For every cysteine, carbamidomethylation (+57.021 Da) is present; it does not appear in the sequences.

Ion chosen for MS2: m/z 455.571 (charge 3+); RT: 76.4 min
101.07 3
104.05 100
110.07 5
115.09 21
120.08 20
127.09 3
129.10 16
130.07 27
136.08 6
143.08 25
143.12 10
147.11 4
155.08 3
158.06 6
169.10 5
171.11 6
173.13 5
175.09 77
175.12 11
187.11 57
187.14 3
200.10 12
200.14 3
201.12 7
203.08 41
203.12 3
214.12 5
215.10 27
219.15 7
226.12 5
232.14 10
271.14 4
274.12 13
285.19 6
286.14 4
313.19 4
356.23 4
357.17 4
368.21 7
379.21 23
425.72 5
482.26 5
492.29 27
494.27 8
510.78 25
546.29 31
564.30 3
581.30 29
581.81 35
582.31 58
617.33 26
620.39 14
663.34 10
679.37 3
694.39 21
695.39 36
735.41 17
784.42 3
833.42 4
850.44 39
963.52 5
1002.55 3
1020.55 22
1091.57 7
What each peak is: 175.12 y1+; 232.14 y2+; 379.21 y3+; 492.29 y4+; 620.39 y5+; 735.41 y6+; 368.21 y6++; 850.44 y7+; 425.72 y7++; 963.52 y8+; 482.26 y8++; 1020.55 y9+; 510.78 y9++; 1091.57 y10+; 546.29 y10++; 581.81 y11++; 617.33 y12++; 203.08 b2+; 274.12 b3+; 175.09 a2+; 115.09 int(AA-CO); 143.08 int(AA); 143.12 int(GL-CO); 171.11 int(GL); 200.10 int(AAG); 214.12 int(AAA); 271.14 int(AAAG); 286.14 int(GLD); 313.19 int(AAGL); 357.17 int(AGLD); 104.05 immonium M; 120.08 immonium F
Best hit: MAAAGLDDKLFGR [very strong]
PTMs: none | Formula: C59H97N17O18S | Calculated mass: 1363.6918 Da | Bond coverage: 12 of 12 | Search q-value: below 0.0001 | Observed mass: 1363.691 Da | Stretches of unproven order: none

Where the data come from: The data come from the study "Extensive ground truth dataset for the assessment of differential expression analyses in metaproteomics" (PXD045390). Cleavage enzyme: trypsin. Acquisition: HCD on Orbitrap Exploris 480.